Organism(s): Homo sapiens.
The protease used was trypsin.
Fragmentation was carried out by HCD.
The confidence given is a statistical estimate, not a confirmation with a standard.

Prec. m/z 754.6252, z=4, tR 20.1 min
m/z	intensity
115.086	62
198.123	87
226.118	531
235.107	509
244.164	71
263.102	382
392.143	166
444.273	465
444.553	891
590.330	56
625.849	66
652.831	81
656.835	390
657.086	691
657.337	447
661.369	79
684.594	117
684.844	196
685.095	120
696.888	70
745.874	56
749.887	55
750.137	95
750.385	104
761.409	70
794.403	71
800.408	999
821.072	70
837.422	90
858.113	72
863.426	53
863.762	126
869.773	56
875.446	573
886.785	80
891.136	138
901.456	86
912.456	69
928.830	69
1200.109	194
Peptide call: DFEPQPGNMSHPRPWLGLDHFNKAPK (prob. 60%)
Observed mass: 3014.472 Da
Assigned peaks:
115.086	62	?
198.123	87	?
226.118	531	?
235.107	509	a2
244.164	71	y2
263.102	382	b2
392.143	166	b3
444.273	465	?
444.553	891	?
590.330	56	?
625.849	66	?
652.831	81	?
656.835	390	y23++++
657.086	691	y23++++ isotope
657.337	447	y23++++ 2nd isotope
661.369	79	?
684.594	117	?
684.844	196	?
685.095	120	?
696.888	70	?
745.874	56	?
749.887	55	?
750.137	95	?
750.385	104	?
761.409	70	?
794.403	71	?
800.408	999	y21+++
821.072	70	?
837.422	90	?
858.113	72	?
863.426	53	?
863.762	126	?
869.773	56	?
875.446	573	y23+++
886.785	80	?
891.136	138	?
901.456	86	?
912.456	69	?
928.830	69	?
1200.109	194	y21++